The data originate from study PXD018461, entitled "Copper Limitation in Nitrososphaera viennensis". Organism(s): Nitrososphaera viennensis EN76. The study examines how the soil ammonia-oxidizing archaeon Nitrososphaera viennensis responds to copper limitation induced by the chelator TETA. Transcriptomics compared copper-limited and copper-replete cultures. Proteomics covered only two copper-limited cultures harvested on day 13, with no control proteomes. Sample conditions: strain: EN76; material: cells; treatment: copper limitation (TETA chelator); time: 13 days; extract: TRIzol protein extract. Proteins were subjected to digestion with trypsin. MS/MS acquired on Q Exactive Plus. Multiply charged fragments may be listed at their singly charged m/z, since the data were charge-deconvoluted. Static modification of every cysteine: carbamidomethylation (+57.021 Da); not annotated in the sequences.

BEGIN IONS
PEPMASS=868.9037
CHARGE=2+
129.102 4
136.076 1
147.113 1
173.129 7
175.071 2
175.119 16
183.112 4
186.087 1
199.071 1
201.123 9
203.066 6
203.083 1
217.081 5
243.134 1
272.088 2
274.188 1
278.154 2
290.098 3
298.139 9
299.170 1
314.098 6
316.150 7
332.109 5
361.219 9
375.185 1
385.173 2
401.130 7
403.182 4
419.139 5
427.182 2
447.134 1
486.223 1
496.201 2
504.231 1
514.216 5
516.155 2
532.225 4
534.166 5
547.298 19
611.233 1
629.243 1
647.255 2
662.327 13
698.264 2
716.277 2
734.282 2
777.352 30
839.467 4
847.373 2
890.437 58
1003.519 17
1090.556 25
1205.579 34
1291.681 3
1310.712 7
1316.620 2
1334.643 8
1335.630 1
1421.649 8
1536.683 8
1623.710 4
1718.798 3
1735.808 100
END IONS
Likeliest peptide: LSDSEDSIIDDWSVR
ID confidence: 99%
Modified residues: none; Chemical formula: C73H113N19O30; Calculated mass: 1735.7901 Da; Precursor mass error: +1.6 ppm; Bonds covered: 14 of 14; Protein match: Putative UDP-glucose-hexose-1-phosphate uridylyltransferase (galT, A0A060HP03); Residues: 65-79; Protein's organism: Nitrososphaera viennensis; Order not shown by the fragments: none
Identified fragments: y7 = 890.437, y10 = 1205.579, y6 = 777.352, y9 = 1090.556, y4 = 547.298, y8 = 1003.519, y1 = 175.119, y5 = 662.327, y3 = 361.219, b2 = 201.123, b3-H2O = 298.139, y12 = 1421.649, y13 = 1536.683, a2 = 173.129, b3 = 316.150, int SD = 203.066, int DSE-H2O = 314.098, int DSE = 332.109, int SDSE = 419.139, b5-H2O = 514.216, int SE = 217.081, b4 = 403.182, y14 = 1623.710, b5 = 532.225, b2-H2O = 183.112, int SDS = 290.098, b6 = 647.255, b7 = 734.282, b4-H2O = 385.173, b7-H2O = 716.277, int SD-CO = 175.071, int SDS-H2O = 272.088, y11-H2O = 1316.620, b8 = 847.373, b6-H2O = 629.243, y2 = 274.188, a5 = 504.231, int SE-H2O = 199.071, int DSED = 447.134, a4 = 375.185